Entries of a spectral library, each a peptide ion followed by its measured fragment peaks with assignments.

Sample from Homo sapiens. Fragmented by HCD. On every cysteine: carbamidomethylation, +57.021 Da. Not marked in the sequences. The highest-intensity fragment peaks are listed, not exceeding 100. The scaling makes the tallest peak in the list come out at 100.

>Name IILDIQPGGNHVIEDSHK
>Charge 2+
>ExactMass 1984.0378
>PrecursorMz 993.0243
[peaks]
Masse 1289.625 Int. 100 <y12>
Masse 455.285 Int. 87 <b4>
Masse 227.175 Int. 81 <b2>
Masse 199.180 Int. 74 <a2>
Masse 342.201 Int. 52 <int(ILD)>
Masse 110.072 Int. 37 <imm H>
Masse 129.102 Int. 35 <y1-H2O>
Masse 645.315 Int. 29 <y12++>
Masse 175.119 Int. 28
Masse 242.149 Int. 27 <int(IQ)>
Masse 229.118 Int. 25 <int(LD)>
Masse 470.258 Int. 22 <int(LDIQ)>
Masse 359.191 Int. 21
Masse 120.081 Int. 18
Masse 371.202 Int. 18 <y3>
Masse 1400.633 Int. 18
Masse 700.829 Int. 18 <y13-NH3++>
Masse 147.113 Int. 17 <y1>
Masse 201.123 Int. 17 <int(LD-CO)>
Masse 728.354 Int. 16 <y6>
Masse 615.273 Int. 15 <y5>
Masse 568.368 Int. 15 <b5>
Masse 853.472 Int. 14
Masse 225.098 Int. 14 <int(SH)>
Masse 880.435 Int. 14
Masse 562.276 Int. 12 <int(PGGNHV)>
Masse 1271.602 Int. 9 <y12-H2O>
Masse 138.055 Int. 9
Masse 486.232 Int. 8 <y4>
Masse 136.075 Int. 8
Masse 583.345 Int. 8
Masse 827.415 Int. 8 <y7>
Masse 976.506 Int. 8
Masse 952.901 Int. 8
Masse 540.374 Int. 8 <a5>
Masse 675.357 Int. 7
Masse 101.071 Int. 7 <imm Q>
Masse 579.270 Int. 7
Masse 357.176 Int. 7 <int(DIQ)>
Masse 427.289 Int. 6 <a4>
Masse 355.234 Int. 6
Masse 1994.648 Int. 6
Masse 636.803 Int. 6 <y12-NH3++>
Masse 941.455 Int. 6
Masse 692.326 Int. 6
Masse 340.259 Int. 6 <b3>
Masse 1144.525 Int. 6
Masse 989.447 Int. 6
Masse 975.492 Int. 6
Masse 253.093 Int. 6
Masse 1192.575 Int. 6 <y11>
Masse 1143.505 Int. 6
Masse 1006.442 Int. 6
Masse 1323.608 Int. 6
Masse 1135.537 Int. 5 <y10>
Masse 597.267 Int. 5 <y5-H2O>
Masse 598.256 Int. 5
Masse 632.330 Int. 5
Masse 158.093 Int. 5
Masse 952.404 Int. 5
Masse 941.976 Int. 5
Masse 1137.526 Int. 5
Masse 636.299 Int. 5
Masse 881.421 Int. 5
Masse 268.166 Int. 5
Masse 204.086 Int. 5
Masse 463.205 Int. 5 <int(PGGNH)>
Masse 284.171 Int. 5 <y2>
Masse 679.818 Int. 5
Masse 249.123 Int. 5
Masse 921.422 Int. 4
Masse 169.096 Int. 4
Masse 211.144 Int. 4
Masse 169.133 Int. 4
Masse 870.419 Int. 4
Masse 907.441 Int. 4
Masse 818.382 Int. 4
Masse 228.133 Int. 4
Masse 115.086 Int. 4
Masse 221.102 Int. 4
Masse 192.059 Int. 4
Masse 111.996 Int. 4
Masse 378.647 Int. 4
Masse 197.128 Int. 4
Masse 180.409 Int. 3
$$$$
Match confidence: secure, 99%

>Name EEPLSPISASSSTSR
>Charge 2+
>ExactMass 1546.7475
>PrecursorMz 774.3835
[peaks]
Masse 992.502 Int. 100 <y10>
Masse 1079.534 Int. 44 <y11>
Masse 298.176 Int. 44 <int(PLS)>
Masse 183.150 Int. 29 <int(PL-CO)>
Masse 782.365 Int. 27 <y8>
Masse 211.144 Int. 25 <int(PL)>
Masse 645.339 Int. 22 <y13++>
Masse 259.093 Int. 14 <b2>
Masse 280.166 Int. 14 <int(PLS-H2O)>
Masse 110.072 Int. 14
Masse 175.119 Int. 13 <y1>
Masse 1218.580 Int. 13
Masse 695.334 Int. 11 <y7>
Masse 216.098 Int. 11
Masse 496.755 Int. 10 <y10++>
Masse 338.135 Int. 10 <b3-H2O>
Masse 129.103 Int. 10
Masse 437.215 Int. 10
Masse 1089.536 Int. 10
Masse 1289.674 Int. 9 <y13>
Masse 960.494 Int. 9
Masse 540.271 Int. 9 <y11++>
Masse 767.351 Int. 9
Masse 624.295 Int. 9 <y6>
Masse 753.437 Int. 8
Masse 1137.520 Int. 8
Masse 231.098 Int. 7 <a2>
Masse 616.379 Int. 7
Masse 859.447 Int. 7
Masse 895.449 Int. 7 <y9>
Masse 531.265 Int. 7 <y11-H2O++>
Masse 198.088 Int. 7
Masse 315.166 Int. 6
Masse 556.262 Int. 6 <b5>
Masse 423.221 Int. 6
Masse 375.237 Int. 6
Masse 1233.582 Int. 6
Masse 356.145 Int. 6 <b3>
Masse 488.320 Int. 6
Masse 201.124 Int. 5 <int(LS)>
Masse 766.859 Int. 5
Masse 858.444 Int. 5
Masse 1192.619 Int. 5 <y12>
Masse 311.171 Int. 5
Masse 538.252 Int. 5 <b5-H2O>
Masse 270.181 Int. 5
Masse 636.334 Int. 5 <y13-H2O++>
Masse 188.103 Int. 5
Masse 996.525 Int. 4
Masse 579.275 Int. 4
Masse 241.082 Int. 4 <b2-H2O>
Masse 882.483 Int. 4
Masse 426.163 Int. 4
Masse 574.295 Int. 4
Masse 959.492 Int. 4
Masse 1088.533 Int. 4
Masse 1217.581 Int. 4
Masse 147.113 Int. 4
Masse 243.134 Int. 4
Masse 537.263 Int. 4 <y5>
Masse 1232.579 Int. 4
Masse 213.087 Int. 4
Masse 451.219 Int. 3 <b4-H2O>
Masse 136.076 Int. 3
Masse 1238.565 Int. 3
Masse 197.092 Int. 3
Masse 215.139 Int. 3
Masse 838.409 Int. 3
Masse 1331.662 Int. 3
Masse 387.681 Int. 3
Masse 503.257 Int. 3
Masse 469.231 Int. 3 <b4>
Masse 563.286 Int. 3
Masse 329.182 Int. 3
Masse 374.215 Int. 3
Masse 694.301 Int. 3
Masse 171.077 Int. 3
Masse 185.093 Int. 3 <int(SP)>
Masse 554.282 Int. 3
Masse 311.136 Int. 3
Masse 226.119 Int. 3
Masse 185.165 Int. 3
Masse 102.056 Int. 3 <a1>
Masse 873.421 Int. 3
Masse 1200.570 Int. 3
Masse 520.240 Int. 3 <y5-NH3>
Masse 493.757 Int. 3
Masse 939.454 Int. 3
Masse 377.222 Int. 2
Masse 620.801 Int. 2
Masse 169.134 Int. 2
Masse 974.489 Int. 2 <y10-H2O>
Masse 769.379 Int. 2
Masse 195.077 Int. 2
Masse 1056.494 Int. 2
Masse 1063.405 Int. 2
Masse 228.171 Int. 2
Masse 116.071 Int. 2
Masse 1240.595 Int. 2
Masse 528.267 Int. 2 <a5>
$$$$
Match confidence: secure, 99%

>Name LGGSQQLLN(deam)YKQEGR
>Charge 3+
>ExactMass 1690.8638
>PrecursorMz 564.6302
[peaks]
Masse 867.399 Int. 100
Masse 233.165 Int. 70
Masse 120.081 Int. 64
Masse 780.388 Int. 46
Masse 895.427 Int. 36 <y7>
Masse 652.308 Int. 24
Masse 261.160 Int. 21
Masse 129.103 Int. 21
Masse 547.321 Int. 18
Masse 489.242 Int. 18 <y4>
Masse 1008.512 Int. 18 <y8>
Masse 390.704 Int. 17 <y6++>
Masse 171.113 Int. 15 <b2>
Masse 617.336 Int. 13 <y5>
Masse 789.897 Int. 13 <y14++>
Masse 551.261 Int. 13
Masse 175.119 Int. 13 <y1>
Masse 646.389 Int. 12
Masse 232.141 Int. 12 <y2>
Masse 420.221 Int. 12
Masse 1014.470 Int. 10
Masse 448.254 Int. 10
Masse 136.076 Int. 9 <imm Y>
Masse 216.098 Int. 9
Masse 101.071 Int. 9 <imm Q>
Masse 1121.599 Int. 8 <y9>
Masse 723.344 Int. 8
Masse 143.118 Int. 8 <a2>
Masse 849.391 Int. 7
Masse 228.135 Int. 7 <b3>
Masse 246.128 Int. 7
Masse 877.394 Int. 6
Masse 198.088 Int. 6
Masse 341.219 Int. 6
Masse 616.820 Int. 6 <y10-NH3++>
Masse 361.185 Int. 6 <y3>
Masse 309.171 Int. 6 <y5++>
Masse 561.302 Int. 5 <y9++>
Masse 349.183 Int. 5
Masse 110.072 Int. 5
Masse 571.284 Int. 5 <b6>
Masse 504.760 Int. 5 <y8++>
Masse 680.852 Int. 5 <y11-NH3++>
Masse 145.061 Int. 5
Masse 147.113 Int. 5
Masse 102.056 Int. 5 <imm E>
Masse 448.212 Int. 5
Masse 448.719 Int. 4
Masse 542.769 Int. 4
Masse 353.183 Int. 4
Masse 377.214 Int. 4
Masse 199.181 Int. 4
Masse 258.089 Int. 4
Masse 274.121 Int. 4
Masse 240.098 Int. 4
Masse 257.125 Int. 4
Masse 171.149 Int. 4
Masse 115.087 Int. 4
Masse 242.150 Int. 4
Masse 598.297 Int. 4
Masse 498.735 Int. 3
Masse 553.269 Int. 3 <b6-H2O>
Masse 235.106 Int. 3
Masse 684.366 Int. 3 <b7>
Masse 330.142 Int. 3 <int(GGSQ)>
Masse 761.390 Int. 3 <y13++>
Masse 555.271 Int. 3
Masse 496.247 Int. 3 <y8-NH3++>
Masse 818.319 Int. 3
Masse 947.350 Int. 3
Masse 554.259 Int. 3 <b6-NH3>
Masse 133.043 Int. 3
Masse 425.204 Int. 3
Masse 202.082 Int. 3 <int(GGS)>
Masse 745.462 Int. 3
Masse 130.087 Int. 3
Masse 244.165 Int. 3
Masse 344.157 Int. 3 <y3-NH3>
Masse 363.164 Int. 3
Masse 625.331 Int. 3 <y10++>
Masse 348.192 Int. 3
Masse 536.248 Int. 3
Masse 207.112 Int. 3
Masse 546.810 Int. 2
Masse 1250.650 Int. 2 <y10 M+1>
Masse 173.129 Int. 2
Masse 616.326 Int. 2 <y10-H2O++>
Masse 214.156 Int. 2
Masse 312.131 Int. 2
Masse 1249.647 Int. 2 <y10>
Masse 471.234 Int. 2 <y4-H2O>
Masse 990.496 Int. 2 <y8-H2O>
Masse 401.180 Int. 2 <int(GSQQ)>
Masse 703.848 Int. 2
Masse 1084.526 Int. 2
Masse 199.145 Int. 2
Masse 763.370 Int. 2 <y6-NH3>
Masse 514.266 Int. 2
Masse 555.780 Int. 2
Masse 255.109 Int. 2
$$$$
Match confidence: secure, 99%